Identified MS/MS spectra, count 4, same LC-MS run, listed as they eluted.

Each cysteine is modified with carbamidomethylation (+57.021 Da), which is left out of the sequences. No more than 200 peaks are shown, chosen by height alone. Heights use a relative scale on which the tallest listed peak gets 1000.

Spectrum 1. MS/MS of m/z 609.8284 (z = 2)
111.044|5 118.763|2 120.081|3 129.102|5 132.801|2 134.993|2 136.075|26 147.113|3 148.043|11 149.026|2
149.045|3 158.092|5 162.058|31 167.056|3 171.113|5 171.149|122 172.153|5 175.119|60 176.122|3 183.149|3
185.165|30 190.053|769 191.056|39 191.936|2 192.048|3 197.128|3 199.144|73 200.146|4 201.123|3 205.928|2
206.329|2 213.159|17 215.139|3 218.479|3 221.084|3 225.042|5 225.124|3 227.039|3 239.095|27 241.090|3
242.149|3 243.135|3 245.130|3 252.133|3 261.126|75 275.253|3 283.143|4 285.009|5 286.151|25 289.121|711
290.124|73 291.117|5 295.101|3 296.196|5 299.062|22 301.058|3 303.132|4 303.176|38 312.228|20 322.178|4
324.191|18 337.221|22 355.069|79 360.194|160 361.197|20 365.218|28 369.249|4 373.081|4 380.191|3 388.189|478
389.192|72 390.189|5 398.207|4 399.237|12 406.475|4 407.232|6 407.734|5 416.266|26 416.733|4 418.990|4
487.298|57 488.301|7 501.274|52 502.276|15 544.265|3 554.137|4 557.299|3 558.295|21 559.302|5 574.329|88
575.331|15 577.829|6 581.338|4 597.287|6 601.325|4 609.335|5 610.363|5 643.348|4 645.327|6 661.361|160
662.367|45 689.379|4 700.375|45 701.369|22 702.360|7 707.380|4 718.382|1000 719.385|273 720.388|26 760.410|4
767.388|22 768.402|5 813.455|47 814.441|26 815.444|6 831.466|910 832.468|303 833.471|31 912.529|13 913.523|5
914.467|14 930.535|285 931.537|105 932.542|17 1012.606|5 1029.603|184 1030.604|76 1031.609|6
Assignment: [Acetyl]-M[Oxidation]VVLGSSALQR
Probability correct: 99%
Modifications: acetylation on the N-terminus and oxidation on M1; Molecular formula: C51H91N15O17S; Calculated monoisotopic mass: 1217.6438 Da; Precursor mass error: -1.3 ppm; Protein: NADH-ubiquinone oxidoreductase 75 kDa subunit, mitochondrial (NDUFS1, P28331); Order not shown by the fragments: A8-L9
Matched peaks: 158.09: y1-17, 162.06: a1, 171.11: internal LG, 171.15: internal VV-28, 172.15: internal VV-28 13C, 175.12: y1, 176.12: y1 13C, 185.17: internal VL-28, 190.05: b1, 191.06: b1 13C, 199.14: internal VV, 200.15: internal VV 13C, 213.16: internal VL, 225.12: b2-64, 242.15: internal LQ, 261.13: a2, 286.15: y2-17, 289.12: b2, 290.12: b2 13C, 303.13: internal GSSA, 303.18: y2, 312.23: internal VVL, 322.18: y6-18^2+, 324.19: b3-64, 360.19: a3, 361.20: a3 13C, 369.25: internal VVLG, 388.19: b3, 389.19: b3 13C, 399.24: y3-17, 407.23: y8-18^2+, 407.73: y8-18^2+ 13C, 487.30: y4, 488.30: y4 13C, 501.27: b4, 502.28: b4 13C, 557.30: y5-17, 558.30: b5, 559.30: b5 13C, 574.33: y5, 575.33: y5 13C, 577.83: precursor-64^2+, 643.35: y6-18, 645.33: b6, 661.36: y6, 662.37: y6 13C, 700.38: y7-18, 718.38: y7, 719.39: y7 13C, 720.39: y7 13C2, 813.46: y8-18, 814.44: y8-17, 815.44: y8-17 13C, 831.47: y8, 832.47: y8 13C, 833.47: y8 13C2, 912.53: y9-18, 930.54: y9, 931.54: y9 13C, 932.54: y9 13C2, 1029.60: y10, 1030.60: y10 13C, 1031.61: y10 13C2

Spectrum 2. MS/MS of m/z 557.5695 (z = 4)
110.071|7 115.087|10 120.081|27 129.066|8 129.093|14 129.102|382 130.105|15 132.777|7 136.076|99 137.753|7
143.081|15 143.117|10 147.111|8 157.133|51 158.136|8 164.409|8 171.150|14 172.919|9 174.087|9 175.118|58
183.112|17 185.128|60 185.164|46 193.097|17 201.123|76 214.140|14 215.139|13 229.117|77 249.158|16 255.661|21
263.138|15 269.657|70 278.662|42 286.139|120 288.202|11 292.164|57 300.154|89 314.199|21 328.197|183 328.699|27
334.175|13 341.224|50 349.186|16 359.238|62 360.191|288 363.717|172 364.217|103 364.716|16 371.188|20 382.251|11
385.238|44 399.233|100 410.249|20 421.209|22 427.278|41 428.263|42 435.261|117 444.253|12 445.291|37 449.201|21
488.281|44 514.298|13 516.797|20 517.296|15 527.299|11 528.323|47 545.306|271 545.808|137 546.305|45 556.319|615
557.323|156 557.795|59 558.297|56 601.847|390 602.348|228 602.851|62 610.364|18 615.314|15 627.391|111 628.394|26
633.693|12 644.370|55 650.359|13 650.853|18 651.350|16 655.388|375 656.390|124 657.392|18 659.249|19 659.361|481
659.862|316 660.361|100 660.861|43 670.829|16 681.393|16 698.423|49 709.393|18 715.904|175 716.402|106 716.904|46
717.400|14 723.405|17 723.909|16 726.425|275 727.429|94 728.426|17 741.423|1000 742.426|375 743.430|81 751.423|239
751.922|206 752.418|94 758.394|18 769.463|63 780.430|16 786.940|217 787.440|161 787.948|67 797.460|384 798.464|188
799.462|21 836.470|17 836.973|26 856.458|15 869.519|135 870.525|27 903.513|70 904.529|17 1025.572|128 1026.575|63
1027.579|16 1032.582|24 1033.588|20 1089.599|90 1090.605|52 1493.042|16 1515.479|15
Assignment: RIASQVAALDLGYKPGVEAIR
Probability correct: 99%
Modifications: none; Molecular formula: C99H167N29O29; Calculated monoisotopic mass: 2226.2485 Da; Precursor mass error: +0.2 ppm; Protein: NADH-ubiquinone oxidoreductase 75 kDa subunit, mitochondrial (NDUFS1, P28331); Order not shown by the fragments: R1-A3, G16-V17
Matched peaks: 115.09: internal AA-28, 136.08: Imm-Y, 143.08: internal AA, 157.13: internal IA-28, 158.14: internal IA-28 13C, 175.12: y1, 185.13: internal IA, 201.12: internal LD-28, 229.12: internal LD, 269.66: b5-18^2+, 278.66: b5^2+, 286.14: internal DLG, 288.20: y2, 292.16: internal YK, 300.15: internal ALD, 328.20: b6^2+, 328.70: b6^2+ 13C, 334.18: internal LGY, 341.22: b3, 349.19: internal GYK, 359.24: y3, 363.72: b7^2+, 364.22: b7^2+ 13C, 364.72: b7^2+ 13C2, 399.23: b8^2+, 410.25: b4-18, 428.26: b4, 435.26: y8^2+, 449.20: internal DLGY, 488.28: y4, 516.80: y9^2+, 517.30: y9^2+ 13C, 545.31: y10^2+, 545.81: y10^2+ 13C, 546.31: y10^2+ 13C2, 601.85: y11^2+, 602.35: y11^2+ 13C, 602.85: y11^2+ 13C2, 627.39: a6, 628.39: a6 13C, 644.37: y6, 650.36: y12-18^2+, 650.85: y12-17^2+, 651.35: y12-17^2+ 13C, 655.39: b6, 656.39: b6 13C, 657.39: b6 13C2, 659.36: y12^2+, 659.86: y12^2+ 13C, 660.36: y12^2+ 13C2, 660.86: y12^2+ 13C3, 709.39: b7-17, 715.90: y13^2+, 716.40: y13^2+ 13C, 716.90: y13^2+ 13C2, 717.40: y13^2+ 13C3, 723.41: y7-18, 726.43: b7, 727.43: b7 13C, 728.43: b7 13C2, 741.42: y7, 742.43: y7 13C, 743.43: y7 13C2, 751.42: y14^2+, 751.92: y14^2+ 13C, 752.42: y14^2+ 13C2, 769.46: a8, 780.43: b8-17, 786.94: y15^2+, 787.44: y15^2+ 13C, 787.95: y15^2+ 13C2, 797.46: b8, 798.46: b8 13C, 799.46: b8 13C2, 836.47: y16^2+, 836.97: y16^2+ 13C, 869.52: y8, 870.53: y8 13C, 1025.57: b10, 1026.58: b10 13C, 1027.58: b10 13C2, 1032.58: y9, 1033.59: y9 13C, 1089.60: y10, 1090.61: y10 13C

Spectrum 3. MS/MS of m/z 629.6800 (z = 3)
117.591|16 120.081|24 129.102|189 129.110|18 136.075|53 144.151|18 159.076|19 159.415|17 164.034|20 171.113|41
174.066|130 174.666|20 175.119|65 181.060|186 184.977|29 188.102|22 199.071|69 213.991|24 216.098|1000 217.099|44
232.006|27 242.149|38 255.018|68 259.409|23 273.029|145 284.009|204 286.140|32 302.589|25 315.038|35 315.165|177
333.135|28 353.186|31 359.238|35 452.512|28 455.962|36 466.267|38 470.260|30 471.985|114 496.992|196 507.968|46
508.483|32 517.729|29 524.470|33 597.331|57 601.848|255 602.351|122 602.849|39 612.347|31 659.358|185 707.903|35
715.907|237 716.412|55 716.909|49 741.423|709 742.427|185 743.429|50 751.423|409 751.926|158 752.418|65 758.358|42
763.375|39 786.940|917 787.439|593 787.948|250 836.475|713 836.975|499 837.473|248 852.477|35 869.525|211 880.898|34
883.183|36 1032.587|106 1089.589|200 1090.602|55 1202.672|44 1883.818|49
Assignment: SQVAALDLGYKPGVEAIR
Probability correct: 99%
Modifications: none; Molecular formula: C84H139N23O26; Calculated monoisotopic mass: 1886.0262 Da; Precursor mass error: -4.2 ppm; Protein: NADH-ubiquinone oxidoreductase 75 kDa subunit, mitochondrial (NDUFS1, P28331); Order not shown by the fragments: S1-Q2, P12-E15, A16-I17
Matched peaks: 136.08: Imm-Y, 171.11: internal VA, 175.12: y1, 188.10: a2, 199.07: b2-17, 216.10: b2, 217.10: b2 13C, 242.15: internal VAA, 286.14: internal DLG, 315.17: b3, 359.24: y3, 601.85: y11^2+, 602.35: y11^2+ 13C, 602.85: y11^2+ 13C2, 659.36: y12^2+, 715.91: y13^2+, 716.41: y13^2+ 13C, 716.91: y13^2+ 13C2, 741.42: y7, 742.43: y7 13C, 743.43: y7 13C2, 751.42: y14^2+, 751.93: y14^2+ 13C, 786.94: y15^2+, 787.44: y15^2+ 13C, 787.95: y15^2+ 13C2, 836.48: y16^2+, 836.98: y16^2+ 13C, 837.47: y16^2+ 13C2, 852.48: y8-17, 869.53: y8, 1032.59: y9, 1089.59: y10, 1090.60: y10 13C, 1202.67: y11

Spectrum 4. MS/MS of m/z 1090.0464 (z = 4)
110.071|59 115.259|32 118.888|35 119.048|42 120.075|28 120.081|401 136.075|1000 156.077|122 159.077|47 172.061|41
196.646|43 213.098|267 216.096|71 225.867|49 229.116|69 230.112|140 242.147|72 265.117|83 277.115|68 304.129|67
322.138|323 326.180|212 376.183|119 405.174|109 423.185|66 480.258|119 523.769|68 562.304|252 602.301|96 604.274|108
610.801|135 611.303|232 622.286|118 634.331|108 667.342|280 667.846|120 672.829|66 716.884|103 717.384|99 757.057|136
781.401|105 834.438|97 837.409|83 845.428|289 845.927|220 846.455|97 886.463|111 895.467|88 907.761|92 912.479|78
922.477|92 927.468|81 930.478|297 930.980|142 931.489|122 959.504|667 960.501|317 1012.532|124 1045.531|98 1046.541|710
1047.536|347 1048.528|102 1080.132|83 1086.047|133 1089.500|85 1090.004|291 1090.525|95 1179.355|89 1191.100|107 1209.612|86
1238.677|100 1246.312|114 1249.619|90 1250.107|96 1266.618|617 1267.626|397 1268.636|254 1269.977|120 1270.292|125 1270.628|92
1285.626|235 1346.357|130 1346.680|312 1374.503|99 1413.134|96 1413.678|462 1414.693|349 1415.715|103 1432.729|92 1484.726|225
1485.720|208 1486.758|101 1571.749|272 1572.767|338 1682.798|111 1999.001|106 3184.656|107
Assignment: TGYTQASQNIRIVGAEVAYFVEFLQSAFGYSPSNVHVIGH
Probability correct: 99%
Modifications: none; Molecular formula: C199H294N52O59; Calculated monoisotopic mass: 4356.1604 Da; Precursor mass error: -0.9 ppm; Protein: Pancreatic triacylglycerol lipase (PNLIP, P16233); Order not shown by the fragments: T1-G2, Q5-A6, S7-R11, G14-E16, V17-A18, Y19-Q25, P32-V35, H36-V37
Matched peaks: 110.07: Imm-H, 120.08: Imm-F, 136.08: Imm-Y, 156.08: y1, 159.08: b2, 213.10: y2, 216.10: internal SQ, 229.12: internal EV, 230.11: internal TQ, 242.15: internal LQ, 265.12: internal YT, 277.12: internal EF, 304.13: b3-18, 322.14: b3, 326.18: y3, 376.18: internal FVE, 405.17: b4-18, 423.19: b4, 480.26: y9^2+, 523.77: y10^2+, 562.30: y5, 602.30: b11-17^2+, 604.27: b6-18, 610.80: b11^2+, 622.29: b6, 634.33: internal PSNVHV, 667.34: b12^2+, 667.85: b12^2+ 13C, 716.88: b13^2+, 717.38: b13^2+ 13C, 845.43: b16^2+, 845.93: b16^2+ 13C, 886.46: b17-17^2+, 930.48: b18^2+, 930.98: b18^2+ 13C, 931.49: b18^2+ 13C2, 959.50: y9, 960.50: y9 13C, 1046.54: y10, 1047.54: y10 13C, 1086.05: y20-17^2+, 1191.10: b22-17^2+, 1209.61: y11, 1249.62: y22^2+, 1266.62: y12, 1267.63: y12 13C, 1268.64: y12 13C2, 1413.68: y13, 1414.69: y13 13C, 1415.72: b13-17, 1432.73: b13, 1484.73: y14, 1485.72: y14 13C, 1571.75: y15, 1682.80: y16-17

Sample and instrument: Origin (species): Homo sapiens. Fragmentation used: HCD.